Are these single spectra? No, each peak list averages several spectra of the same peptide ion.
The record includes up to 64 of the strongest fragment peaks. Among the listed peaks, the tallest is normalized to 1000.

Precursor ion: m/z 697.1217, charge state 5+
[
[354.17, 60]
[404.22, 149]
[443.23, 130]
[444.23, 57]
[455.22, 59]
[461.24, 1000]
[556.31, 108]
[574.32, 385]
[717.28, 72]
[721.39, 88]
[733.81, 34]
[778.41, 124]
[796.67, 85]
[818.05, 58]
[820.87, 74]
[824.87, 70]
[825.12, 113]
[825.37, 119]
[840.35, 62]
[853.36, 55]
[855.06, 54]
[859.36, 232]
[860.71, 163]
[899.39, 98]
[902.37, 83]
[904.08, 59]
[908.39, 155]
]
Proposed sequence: ANPATC[Carbamidomethyl]SAEQGGVVGHDGKPHC[Carbamidomethyl]QVDMGFLGTAGR (0.90)
Modified residues: carbamidomethylation on C6 and carbamidomethylation on C22; Bonds covered: 8 of 33; Residues the ladder does not order: A1-A4, C6-Q10, G11-M26, T31-R34
Peaks accounted for: 404.22 -> y4 | 461.24 -> y5 | 574.32 -> y6 | 721.39 -> y7 | 778.41 -> y8 | 818.05 -> y24+++ | 354.17 -> b4 | 455.22 -> b5 | 443.23 -> y5-H2O | 556.31 -> y6-H2O | 444.23 -> y5-H2O isotope

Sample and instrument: Organism of origin: Zea mays. Which fragmentation method? CID.